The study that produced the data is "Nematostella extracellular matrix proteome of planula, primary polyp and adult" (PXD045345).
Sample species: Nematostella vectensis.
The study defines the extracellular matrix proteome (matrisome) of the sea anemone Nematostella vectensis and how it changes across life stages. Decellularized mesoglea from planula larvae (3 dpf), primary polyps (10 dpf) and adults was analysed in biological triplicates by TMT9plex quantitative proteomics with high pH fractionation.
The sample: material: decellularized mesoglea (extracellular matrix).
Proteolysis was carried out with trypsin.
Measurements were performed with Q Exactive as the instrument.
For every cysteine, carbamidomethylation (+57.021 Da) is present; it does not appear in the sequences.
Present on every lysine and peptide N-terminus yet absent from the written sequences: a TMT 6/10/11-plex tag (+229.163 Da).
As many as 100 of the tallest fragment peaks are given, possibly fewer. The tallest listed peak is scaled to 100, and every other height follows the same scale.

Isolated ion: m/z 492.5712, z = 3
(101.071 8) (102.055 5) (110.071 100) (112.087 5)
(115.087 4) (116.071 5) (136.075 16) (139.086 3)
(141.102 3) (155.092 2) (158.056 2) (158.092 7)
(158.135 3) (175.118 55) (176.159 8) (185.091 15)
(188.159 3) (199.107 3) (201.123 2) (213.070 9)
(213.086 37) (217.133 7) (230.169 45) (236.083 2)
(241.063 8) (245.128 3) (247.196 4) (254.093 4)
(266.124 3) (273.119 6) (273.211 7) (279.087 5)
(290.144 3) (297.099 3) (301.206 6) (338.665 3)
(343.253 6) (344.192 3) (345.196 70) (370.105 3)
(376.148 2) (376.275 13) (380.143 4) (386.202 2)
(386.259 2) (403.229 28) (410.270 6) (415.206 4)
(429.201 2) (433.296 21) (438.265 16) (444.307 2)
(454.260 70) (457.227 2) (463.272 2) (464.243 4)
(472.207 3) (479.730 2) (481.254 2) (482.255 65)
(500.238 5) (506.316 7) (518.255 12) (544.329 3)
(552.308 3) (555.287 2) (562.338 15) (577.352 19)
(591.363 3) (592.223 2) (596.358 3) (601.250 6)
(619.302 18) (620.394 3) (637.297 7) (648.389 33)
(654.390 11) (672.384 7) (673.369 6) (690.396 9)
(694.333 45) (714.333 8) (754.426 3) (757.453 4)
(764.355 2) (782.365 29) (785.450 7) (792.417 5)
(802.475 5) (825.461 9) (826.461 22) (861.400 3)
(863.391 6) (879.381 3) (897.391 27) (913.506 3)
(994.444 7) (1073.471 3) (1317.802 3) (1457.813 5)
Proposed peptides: {"DHPDYTDLDR": 0.99}
Molecular formula: C60[13C]4H95N16[15N]O23 | Monoisotopic mass: 1474.6891 Da | Error: +1.8 ppm | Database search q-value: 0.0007 | Protein match: Uncharacterized protein (NEMVEDRAFT_v1g209966, A7SC20) | Observed mass: 1474.692 Da | Order not shown by the fragments: none
Peaks accounted for: 110.071 immonium H, 112.087 immonium R-NH3, 136.075 immonium Y, 158.092 y(1)-NH3, 175.118 y(1), 185.091 internal PD-CO, 213.086 internal PD, 230.169 cleaved tag, 273.119 y(2)-NH3, 290.144 y(2), 338.665 b(4)-H2O^2+, 345.196 b(1), 376.148 internal PDY, 380.143 internal DYT, 386.202 y(3)-NH3, 403.229 y(3), 429.201 b(5)^2+, 454.260 a(2), 464.243 b(2)-H2O, 479.730 b(6)^2+, 482.255 b(2), 518.255 y(4), 592.223 internal PDYTD, 619.302 y(5), 694.333 b(4), 764.355 y(6)-H2O, 782.365 y(6), 879.381 y(7)-H2O, 897.391 y(7), 994.444 y(8), 1073.471 b(7)